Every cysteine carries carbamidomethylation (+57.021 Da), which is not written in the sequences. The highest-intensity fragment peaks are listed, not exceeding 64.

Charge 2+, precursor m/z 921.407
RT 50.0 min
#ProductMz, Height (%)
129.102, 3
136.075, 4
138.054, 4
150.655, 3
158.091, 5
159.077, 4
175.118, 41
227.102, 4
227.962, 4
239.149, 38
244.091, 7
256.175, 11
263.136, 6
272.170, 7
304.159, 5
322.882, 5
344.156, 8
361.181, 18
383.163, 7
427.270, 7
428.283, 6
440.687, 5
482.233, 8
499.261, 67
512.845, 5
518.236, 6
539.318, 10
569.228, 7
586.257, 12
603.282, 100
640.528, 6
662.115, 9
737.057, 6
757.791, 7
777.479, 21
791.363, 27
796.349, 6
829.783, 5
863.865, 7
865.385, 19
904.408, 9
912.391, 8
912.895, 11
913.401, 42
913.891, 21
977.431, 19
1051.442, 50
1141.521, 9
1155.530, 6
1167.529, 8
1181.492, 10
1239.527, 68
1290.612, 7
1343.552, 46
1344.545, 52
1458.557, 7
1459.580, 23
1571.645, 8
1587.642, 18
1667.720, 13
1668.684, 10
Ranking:
- VRQDYEGEFDNQGER, very strong, 99%
Mods: none; Formula: C76H112N24O30; Intensity explained: 65%; Order not fixed by the main ion series: V1-R2, Y5-E6, G7-E8, F9-D10, N11-Q12
Marked peaks:
ion	m/z
imm(Y)	136.075
y1-NH3	158.091
y1	175.118
b2-NH3	239.149
internal QD	244.091
b2	256.175
y2	304.159
y3-NH3	344.156
y3	361.181
b4-NH3	482.233
b4	499.261
y5-NH3	586.257
y5	603.282
b6	791.363
y7	865.385
parent-H2O++	912.391
parent-NH3++	912.895
b8	977.431
y9	1051.442
b10	1239.527
y11	1343.552
y11 isotope	1344.545
y12	1458.557

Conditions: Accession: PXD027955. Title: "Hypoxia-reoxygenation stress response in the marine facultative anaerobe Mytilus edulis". This sample is of Mytilus edulis origin. The peptides result from digestion with trypsin. The peptides were measured on Q Exactive.